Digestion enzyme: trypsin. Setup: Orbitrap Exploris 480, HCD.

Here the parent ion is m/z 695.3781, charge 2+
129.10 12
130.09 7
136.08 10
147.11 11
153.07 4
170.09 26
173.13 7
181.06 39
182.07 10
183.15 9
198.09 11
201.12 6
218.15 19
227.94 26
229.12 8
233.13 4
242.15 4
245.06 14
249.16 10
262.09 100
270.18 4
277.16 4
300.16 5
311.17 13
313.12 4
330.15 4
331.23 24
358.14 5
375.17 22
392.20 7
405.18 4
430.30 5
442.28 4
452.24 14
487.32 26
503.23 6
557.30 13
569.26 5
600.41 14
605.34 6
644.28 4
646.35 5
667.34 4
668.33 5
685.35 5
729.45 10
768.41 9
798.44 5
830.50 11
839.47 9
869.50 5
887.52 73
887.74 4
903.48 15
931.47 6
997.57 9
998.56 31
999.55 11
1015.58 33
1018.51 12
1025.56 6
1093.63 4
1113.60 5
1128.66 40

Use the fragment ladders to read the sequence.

Precursor (2+) at m/z 695.3781: neutral mass 1388.742 Da.

y ions read from the C-terminal end; the starting point is water plus a proton (19.018):
y1 147.11: +128.09 = K
y2 218.15: +71.04 = A
y3 331.23: +113.08 = L/I
y4 430.30: +99.07 = V
y5 487.32: +57.02 = G
y6 600.41: +113.09 = L/I
y7 729.45: +129.04 = E
y8 830.50: +101.05 = T
y9 887.52: +57.02 = G
y10 1015.58: +128.06 = Q
y11 1128.66: +113.08 = L/I
Beyond the last y ion, up to the whole peptide (MH+): 261.09 = perhaps C(+57.02) + T, or M(+15.99) + N (order unknown)

Stepping through the b ions from the N-terminus, beginning from a proton (1.007):
b2 262.09: +261.08 = perhaps C(+57.02) + T, or M(+15.99) + N (order unknown)
b3 375.17: +113.08 = L/I
b4 503.23: +128.06 = Q

From these steps alone: [261.08]LQGTELGVLAK. Any L could be I.

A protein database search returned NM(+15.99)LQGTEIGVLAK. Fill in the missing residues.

261.08: NM(+15.99), 261.078 by calculation
Its calculated mass is 1388.733 Da, and the precursor gives 1388.742.

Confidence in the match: firm, 99%
Peak annotations: 129.10 (y1-H2O), 130.09 (y1-NH3), 147.11 (y1), 198.09 (b2-CH4SO), 201.12 (y2-NH3), 218.15 (y2), 242.15 (int. LQ), 245.06 (b2-NH3), 262.09 (b2), 270.18 (int. IGV), 300.16 (int. EIG), 311.17 (b3-CH4SO), 331.23 (y3), 358.14 (b3-NH3), 375.17 (b3), 430.30 (y4), 487.32 (y5), 503.23 (b4), 600.41 (y6), 729.45 (y7), 830.50 (y8), 887.52 (y9), 997.57 (y10-H2O), 998.56 (y10-NH3), 1015.58 (y10), 1128.66 (y11)